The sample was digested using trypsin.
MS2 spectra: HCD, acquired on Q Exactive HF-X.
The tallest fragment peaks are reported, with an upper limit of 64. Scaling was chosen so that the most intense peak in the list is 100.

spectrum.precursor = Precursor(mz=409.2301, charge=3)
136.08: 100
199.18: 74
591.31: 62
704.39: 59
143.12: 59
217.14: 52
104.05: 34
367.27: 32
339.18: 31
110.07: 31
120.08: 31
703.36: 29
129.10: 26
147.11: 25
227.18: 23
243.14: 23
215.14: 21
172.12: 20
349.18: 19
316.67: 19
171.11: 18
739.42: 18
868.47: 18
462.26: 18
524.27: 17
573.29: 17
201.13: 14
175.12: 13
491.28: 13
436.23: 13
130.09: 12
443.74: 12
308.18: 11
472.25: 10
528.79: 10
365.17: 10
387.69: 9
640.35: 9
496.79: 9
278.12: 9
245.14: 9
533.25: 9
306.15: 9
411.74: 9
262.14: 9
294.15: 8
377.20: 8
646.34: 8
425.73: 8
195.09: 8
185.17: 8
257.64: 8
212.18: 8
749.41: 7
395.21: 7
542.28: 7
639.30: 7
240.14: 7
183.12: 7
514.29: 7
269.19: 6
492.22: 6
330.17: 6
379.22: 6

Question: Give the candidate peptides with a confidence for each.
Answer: MLLEVNHLEK - 99%

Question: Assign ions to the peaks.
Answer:
147.11 → y1
640.35 → y5
739.42 → y6
868.47 → y7
491.28 → y8²⁺
245.14 → b2
129.10 → y1-H2O
130.09 → y1-NH3
425.73 → y7-H2O²⁺
217.14 → a2
104.05 → imm(M)
110.07 → imm(H)

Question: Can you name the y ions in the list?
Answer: y1, y5, y6, y7 and y8.

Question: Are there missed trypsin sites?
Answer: Missed sites: 0.